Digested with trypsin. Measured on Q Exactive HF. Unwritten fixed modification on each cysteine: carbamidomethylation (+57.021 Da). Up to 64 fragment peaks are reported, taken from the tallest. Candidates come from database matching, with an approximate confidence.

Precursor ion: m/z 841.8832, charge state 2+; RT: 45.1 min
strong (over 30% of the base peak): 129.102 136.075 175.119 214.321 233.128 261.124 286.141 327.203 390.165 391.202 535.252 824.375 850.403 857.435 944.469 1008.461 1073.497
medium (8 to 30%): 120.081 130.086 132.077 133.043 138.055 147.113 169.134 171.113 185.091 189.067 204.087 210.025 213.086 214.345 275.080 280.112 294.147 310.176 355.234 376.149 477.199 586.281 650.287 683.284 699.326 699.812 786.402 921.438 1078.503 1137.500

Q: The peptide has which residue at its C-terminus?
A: It is lysine (K).

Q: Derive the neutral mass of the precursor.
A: Mass (neutral) 1681.752 Da, computed as (m/z − 1.00728) × 2.

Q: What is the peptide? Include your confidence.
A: LGDPYESASIDGSPM(ox)K [firm, 99%]

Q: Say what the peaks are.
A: 147.113 y1, 294.147 y2, 391.202 y3, 535.252 y5, 650.287 y6, 850.403 y8, 921.438 y9, 1008.461 y10, 1137.500 y11, 699.326 y13++, 171.113 b2, 286.141 b3, 129.102 y1-H2O, 130.086 y1-NH3, 327.203 y3-CH4SO, 586.281 y6-CH4SO, 786.402 y8-CH4SO, 857.435 y9-CH4SO, 944.469 y10-CH4SO, 376.149 internal-DPY, 390.165 internal-PYE, 477.199 internal-PYES, 136.075 immonium Y

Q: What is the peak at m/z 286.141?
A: The peak at m/z 286.141 is assigned to b3, which represents the first 3 residues (LGD), charge 1+.

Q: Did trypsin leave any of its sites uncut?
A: None were missed.

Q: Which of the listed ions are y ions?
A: y1, y2, y3, y5, y6, y8, y9, y10, y11 and y13.

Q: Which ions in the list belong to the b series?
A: b2 and b3.